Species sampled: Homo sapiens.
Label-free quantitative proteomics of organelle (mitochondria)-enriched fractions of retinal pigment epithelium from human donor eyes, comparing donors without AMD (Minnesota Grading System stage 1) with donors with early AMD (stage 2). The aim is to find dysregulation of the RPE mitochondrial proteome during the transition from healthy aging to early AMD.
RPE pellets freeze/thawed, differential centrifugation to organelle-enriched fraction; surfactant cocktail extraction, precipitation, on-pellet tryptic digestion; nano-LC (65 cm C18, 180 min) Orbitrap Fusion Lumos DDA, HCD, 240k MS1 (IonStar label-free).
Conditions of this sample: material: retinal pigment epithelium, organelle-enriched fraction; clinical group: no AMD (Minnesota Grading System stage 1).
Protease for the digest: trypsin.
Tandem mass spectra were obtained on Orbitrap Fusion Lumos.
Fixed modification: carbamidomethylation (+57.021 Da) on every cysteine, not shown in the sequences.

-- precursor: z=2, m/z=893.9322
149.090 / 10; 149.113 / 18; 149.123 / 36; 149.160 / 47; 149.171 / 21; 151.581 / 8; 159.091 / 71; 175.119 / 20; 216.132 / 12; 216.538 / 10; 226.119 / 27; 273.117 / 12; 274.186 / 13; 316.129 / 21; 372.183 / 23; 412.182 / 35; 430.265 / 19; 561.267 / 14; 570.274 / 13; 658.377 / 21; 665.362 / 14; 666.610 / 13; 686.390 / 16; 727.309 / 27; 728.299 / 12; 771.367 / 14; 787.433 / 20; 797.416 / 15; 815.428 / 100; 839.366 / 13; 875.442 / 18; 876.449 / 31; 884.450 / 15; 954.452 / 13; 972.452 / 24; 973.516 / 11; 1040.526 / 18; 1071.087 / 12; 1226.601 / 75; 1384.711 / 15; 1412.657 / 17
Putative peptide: KVTNGSVEPQGEWEGAV
Estimated confidence: 90%
Other candidates: n/a
Elemental formula: C77H119N21O28
Calculated monoisotopic mass: 1785.8533 Da
Error: -2.0 ppm
Intensity explained: 47%
Bonds covered: 6 of 16
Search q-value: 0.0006
Taxon: Homo sapiens
What each peak is: y5 at 561.267, y9 at 972.452, b7 at 686.390, b8 at 815.428, b10 at 1040.526, b12 at 1226.601, b13 at 1412.657, b14^2 at 771.367, b8-H2O at 797.416, a8 at 787.433, int(EPQG) at 412.182, int(PQGEWE) at 727.309, W immonium at 159.091